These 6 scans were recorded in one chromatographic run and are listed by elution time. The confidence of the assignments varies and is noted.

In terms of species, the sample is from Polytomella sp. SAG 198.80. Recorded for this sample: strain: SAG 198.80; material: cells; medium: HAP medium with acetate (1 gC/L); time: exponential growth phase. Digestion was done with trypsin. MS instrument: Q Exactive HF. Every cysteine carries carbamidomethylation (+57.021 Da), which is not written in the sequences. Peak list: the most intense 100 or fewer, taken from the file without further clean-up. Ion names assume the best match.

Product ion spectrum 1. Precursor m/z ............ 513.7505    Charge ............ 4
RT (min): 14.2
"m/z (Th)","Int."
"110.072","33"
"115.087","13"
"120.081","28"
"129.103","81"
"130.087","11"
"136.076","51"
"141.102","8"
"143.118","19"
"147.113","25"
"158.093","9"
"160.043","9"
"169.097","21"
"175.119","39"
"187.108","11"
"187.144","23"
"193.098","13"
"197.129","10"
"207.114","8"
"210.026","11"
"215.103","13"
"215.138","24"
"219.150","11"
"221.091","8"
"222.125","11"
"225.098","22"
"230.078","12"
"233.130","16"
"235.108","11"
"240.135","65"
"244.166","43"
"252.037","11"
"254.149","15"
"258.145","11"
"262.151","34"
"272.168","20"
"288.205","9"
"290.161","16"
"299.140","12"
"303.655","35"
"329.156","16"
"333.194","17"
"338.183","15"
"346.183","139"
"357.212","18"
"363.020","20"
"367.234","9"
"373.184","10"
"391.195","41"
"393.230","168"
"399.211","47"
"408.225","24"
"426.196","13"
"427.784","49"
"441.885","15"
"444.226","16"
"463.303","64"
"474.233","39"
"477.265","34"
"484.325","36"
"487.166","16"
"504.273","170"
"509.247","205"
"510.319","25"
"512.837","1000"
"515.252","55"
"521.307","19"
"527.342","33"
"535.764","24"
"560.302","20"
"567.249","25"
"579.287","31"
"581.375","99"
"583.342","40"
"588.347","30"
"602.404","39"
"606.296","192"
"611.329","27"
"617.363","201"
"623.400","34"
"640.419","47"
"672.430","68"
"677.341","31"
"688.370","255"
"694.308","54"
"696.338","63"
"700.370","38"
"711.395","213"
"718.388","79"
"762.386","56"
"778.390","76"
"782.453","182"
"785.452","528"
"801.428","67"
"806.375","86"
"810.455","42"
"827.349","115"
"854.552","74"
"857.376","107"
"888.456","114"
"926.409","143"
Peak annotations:
175.119	y1+ +R
346.183	y4+ +GGG
509.247	y5+ +Y
606.296	y6+ +P
303.655	y6++
215.103	b2+ +VD
535.764	b9++
579.287	b10++ +S
158.093	y1-NH3+
329.156	y4-NH3+
677.341	b6-H2O+
187.108	a2+
110.072	Imm-H
120.081	Imm-F
136.076	Imm-Y
Interpretation: VDSQKHIDFSTTSPYGGGR [90%]
Calculated mass: 2050.9708 Da | Mass error: +1.0 ppm | Cleavages seen: 7 of 18

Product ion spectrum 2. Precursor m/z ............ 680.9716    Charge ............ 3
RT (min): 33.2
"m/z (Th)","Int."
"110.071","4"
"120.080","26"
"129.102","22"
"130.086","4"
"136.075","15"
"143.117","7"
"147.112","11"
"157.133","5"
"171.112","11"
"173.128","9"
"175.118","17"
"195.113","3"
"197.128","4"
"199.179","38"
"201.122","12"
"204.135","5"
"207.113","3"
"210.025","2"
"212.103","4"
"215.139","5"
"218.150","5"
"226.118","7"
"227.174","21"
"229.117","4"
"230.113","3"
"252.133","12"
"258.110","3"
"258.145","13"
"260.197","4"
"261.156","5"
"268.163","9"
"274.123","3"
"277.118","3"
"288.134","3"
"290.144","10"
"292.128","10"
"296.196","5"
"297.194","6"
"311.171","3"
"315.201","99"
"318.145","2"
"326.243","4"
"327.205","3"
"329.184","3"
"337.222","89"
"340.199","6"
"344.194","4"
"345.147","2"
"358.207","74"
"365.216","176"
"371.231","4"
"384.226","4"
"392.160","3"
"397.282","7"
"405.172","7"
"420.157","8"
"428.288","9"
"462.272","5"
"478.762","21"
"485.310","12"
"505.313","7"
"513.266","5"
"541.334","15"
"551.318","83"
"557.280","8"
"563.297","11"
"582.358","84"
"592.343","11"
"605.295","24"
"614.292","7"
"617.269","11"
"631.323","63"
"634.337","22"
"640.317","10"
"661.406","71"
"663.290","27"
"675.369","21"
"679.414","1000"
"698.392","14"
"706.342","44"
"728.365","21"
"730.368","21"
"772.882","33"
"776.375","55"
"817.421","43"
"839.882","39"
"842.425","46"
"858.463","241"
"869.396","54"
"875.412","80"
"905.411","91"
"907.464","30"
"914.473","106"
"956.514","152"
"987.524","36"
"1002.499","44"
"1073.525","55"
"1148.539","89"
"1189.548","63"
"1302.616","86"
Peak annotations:
175.118	y1+ +R
663.290	y5+
776.375	y6+ +L
905.411	y7+ +E
1148.539	y9+ +DK
839.882	y14++
875.412	y15++ +A
292.128	b3+ +SGF
274.123	b3-H2O+
120.080	Imm-F
Interpretation: SGFAGDLNMDKELENMNR [70%]

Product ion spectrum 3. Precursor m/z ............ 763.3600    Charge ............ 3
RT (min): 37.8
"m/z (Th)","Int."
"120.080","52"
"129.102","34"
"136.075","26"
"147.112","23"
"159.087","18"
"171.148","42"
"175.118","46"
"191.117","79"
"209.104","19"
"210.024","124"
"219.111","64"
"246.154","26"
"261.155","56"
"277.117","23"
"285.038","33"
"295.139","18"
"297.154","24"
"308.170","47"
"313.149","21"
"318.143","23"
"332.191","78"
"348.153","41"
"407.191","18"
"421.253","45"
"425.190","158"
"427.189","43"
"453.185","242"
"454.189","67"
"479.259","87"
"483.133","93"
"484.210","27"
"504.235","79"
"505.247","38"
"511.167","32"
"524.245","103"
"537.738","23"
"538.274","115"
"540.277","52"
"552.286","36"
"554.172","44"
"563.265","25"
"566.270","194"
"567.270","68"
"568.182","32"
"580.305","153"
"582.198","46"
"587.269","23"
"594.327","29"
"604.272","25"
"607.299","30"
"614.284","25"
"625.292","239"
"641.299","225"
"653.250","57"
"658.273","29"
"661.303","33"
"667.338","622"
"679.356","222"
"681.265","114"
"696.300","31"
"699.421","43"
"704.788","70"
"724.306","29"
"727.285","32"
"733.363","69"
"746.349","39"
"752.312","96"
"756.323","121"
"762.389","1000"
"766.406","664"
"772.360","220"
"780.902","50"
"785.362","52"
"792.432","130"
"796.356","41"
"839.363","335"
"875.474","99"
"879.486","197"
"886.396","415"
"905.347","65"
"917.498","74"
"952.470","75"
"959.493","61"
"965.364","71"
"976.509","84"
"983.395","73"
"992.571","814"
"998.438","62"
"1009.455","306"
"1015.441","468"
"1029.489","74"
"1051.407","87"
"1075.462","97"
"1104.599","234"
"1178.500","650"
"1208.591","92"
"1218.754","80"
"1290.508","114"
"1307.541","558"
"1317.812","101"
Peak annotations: no assignments
Interpretation: not identified

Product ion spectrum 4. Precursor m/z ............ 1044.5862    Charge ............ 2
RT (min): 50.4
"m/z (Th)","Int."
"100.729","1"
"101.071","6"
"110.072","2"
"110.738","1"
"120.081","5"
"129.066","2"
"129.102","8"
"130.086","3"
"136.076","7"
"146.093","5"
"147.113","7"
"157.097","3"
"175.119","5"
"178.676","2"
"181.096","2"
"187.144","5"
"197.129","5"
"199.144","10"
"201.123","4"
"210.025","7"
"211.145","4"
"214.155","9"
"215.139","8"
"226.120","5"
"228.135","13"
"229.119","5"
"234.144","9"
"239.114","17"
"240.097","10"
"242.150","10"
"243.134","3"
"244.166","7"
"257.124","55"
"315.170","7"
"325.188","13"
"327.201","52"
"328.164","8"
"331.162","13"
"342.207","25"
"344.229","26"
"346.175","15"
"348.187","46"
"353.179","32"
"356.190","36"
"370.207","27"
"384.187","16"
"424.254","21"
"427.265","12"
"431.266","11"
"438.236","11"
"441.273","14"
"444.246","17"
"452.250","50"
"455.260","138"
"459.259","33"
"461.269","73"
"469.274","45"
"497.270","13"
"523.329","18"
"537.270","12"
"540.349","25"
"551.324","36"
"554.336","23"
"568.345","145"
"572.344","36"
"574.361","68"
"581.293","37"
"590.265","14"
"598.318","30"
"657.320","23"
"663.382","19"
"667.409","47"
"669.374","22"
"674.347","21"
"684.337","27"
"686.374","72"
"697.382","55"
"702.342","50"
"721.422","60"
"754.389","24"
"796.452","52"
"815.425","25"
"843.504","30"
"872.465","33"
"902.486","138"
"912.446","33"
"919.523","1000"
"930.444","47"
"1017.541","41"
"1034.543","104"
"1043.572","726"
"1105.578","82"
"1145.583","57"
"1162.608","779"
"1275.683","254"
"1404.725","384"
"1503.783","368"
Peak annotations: no assignments
Interpretation: unassigned

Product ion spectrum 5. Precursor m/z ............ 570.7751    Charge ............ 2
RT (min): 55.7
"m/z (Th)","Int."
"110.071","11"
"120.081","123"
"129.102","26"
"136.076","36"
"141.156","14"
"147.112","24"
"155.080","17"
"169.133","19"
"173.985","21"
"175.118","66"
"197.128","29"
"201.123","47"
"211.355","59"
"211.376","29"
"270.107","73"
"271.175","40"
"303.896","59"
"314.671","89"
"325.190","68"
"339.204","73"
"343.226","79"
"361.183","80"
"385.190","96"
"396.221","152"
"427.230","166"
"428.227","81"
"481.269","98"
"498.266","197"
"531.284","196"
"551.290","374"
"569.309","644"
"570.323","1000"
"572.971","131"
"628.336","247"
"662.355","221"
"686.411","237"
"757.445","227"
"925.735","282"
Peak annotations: no assignments
Interpretation: no peptide assigned

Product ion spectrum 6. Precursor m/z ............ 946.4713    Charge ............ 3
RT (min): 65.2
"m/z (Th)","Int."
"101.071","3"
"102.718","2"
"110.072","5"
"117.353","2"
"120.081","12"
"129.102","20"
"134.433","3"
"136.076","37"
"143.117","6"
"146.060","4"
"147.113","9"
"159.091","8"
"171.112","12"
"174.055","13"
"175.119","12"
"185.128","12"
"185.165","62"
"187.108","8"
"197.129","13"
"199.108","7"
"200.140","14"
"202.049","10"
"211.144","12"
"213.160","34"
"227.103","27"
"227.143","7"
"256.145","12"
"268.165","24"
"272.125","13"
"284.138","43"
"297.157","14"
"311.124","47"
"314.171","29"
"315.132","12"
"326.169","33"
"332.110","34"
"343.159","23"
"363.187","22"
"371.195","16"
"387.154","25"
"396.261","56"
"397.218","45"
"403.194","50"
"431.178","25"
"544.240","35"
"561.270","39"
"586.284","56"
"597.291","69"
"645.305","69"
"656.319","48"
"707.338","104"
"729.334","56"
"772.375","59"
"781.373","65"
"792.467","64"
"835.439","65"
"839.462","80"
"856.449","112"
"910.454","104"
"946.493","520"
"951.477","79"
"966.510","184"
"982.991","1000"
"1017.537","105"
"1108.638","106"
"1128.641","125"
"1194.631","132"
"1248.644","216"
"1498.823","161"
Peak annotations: no assignments
Interpretation: unknown